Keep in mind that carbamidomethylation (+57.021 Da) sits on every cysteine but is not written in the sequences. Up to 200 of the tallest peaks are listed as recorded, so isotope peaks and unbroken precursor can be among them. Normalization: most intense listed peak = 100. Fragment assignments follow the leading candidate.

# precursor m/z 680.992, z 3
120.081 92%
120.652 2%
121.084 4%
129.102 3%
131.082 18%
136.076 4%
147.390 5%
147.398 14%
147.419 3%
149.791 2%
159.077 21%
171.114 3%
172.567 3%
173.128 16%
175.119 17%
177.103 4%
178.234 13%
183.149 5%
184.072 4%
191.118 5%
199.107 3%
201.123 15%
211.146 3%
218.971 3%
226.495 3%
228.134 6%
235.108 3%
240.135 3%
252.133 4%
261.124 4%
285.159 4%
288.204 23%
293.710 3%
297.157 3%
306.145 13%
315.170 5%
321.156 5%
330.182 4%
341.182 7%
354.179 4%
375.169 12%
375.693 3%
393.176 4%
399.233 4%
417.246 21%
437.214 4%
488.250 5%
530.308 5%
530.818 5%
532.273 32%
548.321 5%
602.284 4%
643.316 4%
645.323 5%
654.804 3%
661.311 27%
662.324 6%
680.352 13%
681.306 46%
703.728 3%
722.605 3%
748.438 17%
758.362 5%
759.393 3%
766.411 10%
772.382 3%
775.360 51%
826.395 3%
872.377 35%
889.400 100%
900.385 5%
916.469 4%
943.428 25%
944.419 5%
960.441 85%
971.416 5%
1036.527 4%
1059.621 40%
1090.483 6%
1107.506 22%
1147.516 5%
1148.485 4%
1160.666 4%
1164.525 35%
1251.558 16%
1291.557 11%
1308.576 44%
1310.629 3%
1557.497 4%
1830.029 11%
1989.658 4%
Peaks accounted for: 175.119 is y1 | 288.204 is y2 | 417.246 is y3 | 532.273 is y4 | 661.311 is y5 | 775.360 is y6 | 889.400 is y7 | 960.441 is y8 | 1107.506 is y9 | 1164.525 is y10 | 1251.558 is y11 | 1308.576 is y12 | 159.077 is b2 | 306.145 is b3 | 393.176 is b4 | 399.233 is y3-H2O | 872.377 is y7-NH3 | 1090.483 is y9-NH3 | 1147.516 is y10-NH3 | 1291.557 is y12-NH3 | 375.169 is b4-H2O | 488.250 is b5-H2O | 131.082 is a2 | 171.114 is internal LG | 173.128 is internal SL-CO | 201.123 is internal SL | 228.134 is internal LGG | 235.108 is internal FS | 120.081 is Imm-F | 121.084 is Imm-F+i
Peptide: SAFSLGGLGSGFANNEDELR
Certainty: secure
Could also be: n/a
Modifications: none; Chemical formula: C87H133N25O32; Share of listed intensity explained: 65%; Cleavages seen: 15 of 19; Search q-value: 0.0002; Order taken from the database: S1-A2, L5-L8

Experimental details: Organisms in this study: Spodoptera frugiperda and Trichoplusia ni. Proteogenomic resource study building genome assemblies and gene predictions for the insect cell lines Sf21 (Spodoptera frugiperda) and High Five (Trichoplusia ni). Deep proteomes of each cell line were acquired to validate predicted genes; there is no experimental treatment. Sample conditions: strain: High Five; material: cells; extract: tryptic peptides, high pH reversed-phase prefractionated; method: MaxQuant Andromeda peak list, HCD FTMS. Protease for the digest: trypsin. The software merged each recognised isotope cluster into one peak at charge 1.